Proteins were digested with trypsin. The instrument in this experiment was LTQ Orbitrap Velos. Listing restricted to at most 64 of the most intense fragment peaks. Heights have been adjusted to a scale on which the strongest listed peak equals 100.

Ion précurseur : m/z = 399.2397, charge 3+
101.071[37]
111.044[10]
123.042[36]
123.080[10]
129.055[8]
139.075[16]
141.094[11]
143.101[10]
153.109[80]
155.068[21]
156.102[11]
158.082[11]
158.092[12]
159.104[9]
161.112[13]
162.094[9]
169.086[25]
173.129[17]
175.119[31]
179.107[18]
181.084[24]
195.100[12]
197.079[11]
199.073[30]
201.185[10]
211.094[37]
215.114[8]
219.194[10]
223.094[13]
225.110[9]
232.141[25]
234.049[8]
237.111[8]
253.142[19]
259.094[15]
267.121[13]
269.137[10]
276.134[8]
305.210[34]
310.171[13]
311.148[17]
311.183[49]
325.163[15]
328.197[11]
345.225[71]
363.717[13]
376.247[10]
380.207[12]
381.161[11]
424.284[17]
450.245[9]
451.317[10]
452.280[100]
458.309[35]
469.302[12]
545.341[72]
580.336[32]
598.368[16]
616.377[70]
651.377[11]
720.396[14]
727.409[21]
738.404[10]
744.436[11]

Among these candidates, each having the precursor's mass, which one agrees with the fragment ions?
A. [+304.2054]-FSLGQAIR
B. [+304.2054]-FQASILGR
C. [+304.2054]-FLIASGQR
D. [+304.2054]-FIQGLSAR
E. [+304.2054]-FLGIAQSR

It is B, [+304.2054]-FQASILGR.

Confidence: 99%
Peak identities:
175.119  y1
232.141  y2
345.225  y3
458.309  y4
545.341  y5
616.377  y6
744.436  y7
452.280  b1
580.336  b2
651.377  b3
738.404  b4
158.092  y1-NH3
215.114  y2-NH3
328.197  y3-NH3
598.368  y6-H2O
727.409  y7-NH3
363.717  y7-H2O++
720.396  b4-H2O
424.284  a1
101.071  Q immonium
305.210  whole tag